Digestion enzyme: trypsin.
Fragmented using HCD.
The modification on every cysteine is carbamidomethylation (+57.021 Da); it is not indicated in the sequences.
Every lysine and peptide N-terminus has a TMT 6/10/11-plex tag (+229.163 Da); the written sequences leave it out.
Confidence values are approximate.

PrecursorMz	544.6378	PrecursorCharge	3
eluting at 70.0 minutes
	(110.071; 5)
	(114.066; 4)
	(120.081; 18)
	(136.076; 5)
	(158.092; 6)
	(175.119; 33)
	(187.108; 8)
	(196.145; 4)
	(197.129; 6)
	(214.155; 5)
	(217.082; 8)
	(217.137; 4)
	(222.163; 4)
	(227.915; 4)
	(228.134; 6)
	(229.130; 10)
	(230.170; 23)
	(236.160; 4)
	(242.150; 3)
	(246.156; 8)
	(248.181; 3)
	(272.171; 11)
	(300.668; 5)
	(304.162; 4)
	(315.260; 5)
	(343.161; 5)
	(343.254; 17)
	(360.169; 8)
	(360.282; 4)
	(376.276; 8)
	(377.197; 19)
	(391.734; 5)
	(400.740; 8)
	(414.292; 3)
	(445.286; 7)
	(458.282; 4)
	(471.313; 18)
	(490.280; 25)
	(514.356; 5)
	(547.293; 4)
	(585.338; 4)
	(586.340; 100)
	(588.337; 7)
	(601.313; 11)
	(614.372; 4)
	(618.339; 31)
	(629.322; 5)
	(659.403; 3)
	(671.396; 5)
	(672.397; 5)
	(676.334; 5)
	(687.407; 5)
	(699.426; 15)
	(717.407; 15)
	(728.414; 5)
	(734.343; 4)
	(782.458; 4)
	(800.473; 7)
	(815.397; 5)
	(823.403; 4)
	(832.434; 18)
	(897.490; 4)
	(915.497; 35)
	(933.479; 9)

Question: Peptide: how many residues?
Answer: It has 12 residues.

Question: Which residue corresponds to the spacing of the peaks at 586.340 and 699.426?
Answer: The distance between the peaks is 113.086, which fits the residue mass of leucine or isoleucine (L/I), 113.084.

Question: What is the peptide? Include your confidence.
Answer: LQDLTDVQIMAR
Assignment confidence: 0.99

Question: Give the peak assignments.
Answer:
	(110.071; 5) ?
	(114.066; 4) ?
	(120.081; 18) ?
	(136.076; 5) ?
	(158.092; 6) y1-NH3
	(175.119; 33) y1
	(187.108; 8) ?
	(196.145; 4) ?
	(197.129; 6) ?
	(214.155; 5) QI-CO internal
	(217.082; 8) TD internal
	(217.137; 4) ?
	(222.163; 4) ?
	(227.915; 4) ?
	(228.134; 6) VQ internal
	(229.130; 10) y2-NH3
	(230.170; 23) intact tag
	(236.160; 4) ?
	(242.150; 3) QI internal
	(246.156; 8) y2
	(248.181; 3) ?
	(272.171; 11) ?
	(300.668; 5) ?
	(304.162; 4) ?
	(315.260; 5) a1
	(343.161; 5) DVQ internal
	(343.254; 17) b1
	(360.169; 8) y3-NH3
	(360.282; 4) ?
	(376.276; 8) ?
	(377.197; 19) y3
	(391.734; 5) ?
	(400.740; 8) ?
	(414.292; 3) ?
	(445.286; 7) ?
	(458.282; 4) ?
	(471.313; 18) b2
	(490.280; 25) y4
	(514.356; 5) ?
	(547.293; 4) ?
	(585.338; 4) ?
	(586.340; 100) b3
	(588.337; 7) ?
	(601.313; 11) y5-NH3
	(614.372; 4) ?
	(618.339; 31) y5
	(629.322; 5) ?
	(659.403; 3) ?
	(671.396; 5) ?
	(672.397; 5) ?
	(676.334; 5) ?
	(687.407; 5) ?
	(699.426; 15) b4
	(717.407; 15) y6
	(728.414; 5) ?
	(734.343; 4) ?
	(782.458; 4) b5-H2O
	(800.473; 7) b5
	(815.397; 5) ?
	(823.403; 4) ?
	(832.434; 18) y7
	(897.490; 4) b6-H2O
	(915.497; 35) b6
	(933.479; 9) y8

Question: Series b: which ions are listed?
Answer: b1, b2, b3, b4, b5 and b6.